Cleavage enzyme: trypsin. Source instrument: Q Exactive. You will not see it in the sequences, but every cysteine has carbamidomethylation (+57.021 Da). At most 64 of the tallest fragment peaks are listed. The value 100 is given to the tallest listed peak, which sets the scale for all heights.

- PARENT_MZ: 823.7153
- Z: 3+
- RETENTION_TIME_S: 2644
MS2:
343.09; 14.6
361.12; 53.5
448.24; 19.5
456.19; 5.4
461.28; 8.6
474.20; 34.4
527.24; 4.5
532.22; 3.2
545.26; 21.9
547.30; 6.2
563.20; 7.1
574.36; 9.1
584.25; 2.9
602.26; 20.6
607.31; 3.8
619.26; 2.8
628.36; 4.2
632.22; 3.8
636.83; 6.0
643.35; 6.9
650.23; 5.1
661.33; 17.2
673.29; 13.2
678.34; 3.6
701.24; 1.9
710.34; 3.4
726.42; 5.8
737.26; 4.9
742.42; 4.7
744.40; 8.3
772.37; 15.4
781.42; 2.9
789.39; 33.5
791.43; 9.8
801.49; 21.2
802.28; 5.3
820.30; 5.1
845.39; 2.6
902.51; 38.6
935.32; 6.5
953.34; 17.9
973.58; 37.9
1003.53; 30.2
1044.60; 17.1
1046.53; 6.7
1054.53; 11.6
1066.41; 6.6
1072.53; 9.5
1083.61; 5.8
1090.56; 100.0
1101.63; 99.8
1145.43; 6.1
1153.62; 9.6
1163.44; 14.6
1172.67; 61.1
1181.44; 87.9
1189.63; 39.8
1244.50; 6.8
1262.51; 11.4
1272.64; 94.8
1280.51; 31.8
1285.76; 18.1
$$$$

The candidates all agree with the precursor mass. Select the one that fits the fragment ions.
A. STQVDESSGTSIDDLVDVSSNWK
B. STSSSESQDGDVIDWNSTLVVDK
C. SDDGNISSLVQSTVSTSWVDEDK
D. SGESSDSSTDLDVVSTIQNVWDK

Which one? D, SGESSDSSTDLDVVSTIQNVWDK.

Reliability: confident, 99%
Peak assignments: {"y5": 661.33, "y6": 789.39, "y8": 1003.53, "y9": 1090.56, "y10": 1189.63, "b6": 563.20, "b7": 650.23, "b8": 737.26, "b10": 953.34, "b11": 1066.41, "b12": 1181.44, "b13": 1280.51, "y6-17": 772.37, "b7-18": 632.22, "b9-18": 820.30, "b10-18": 935.32, "b12-18": 1163.44, "b13-18": 1262.51}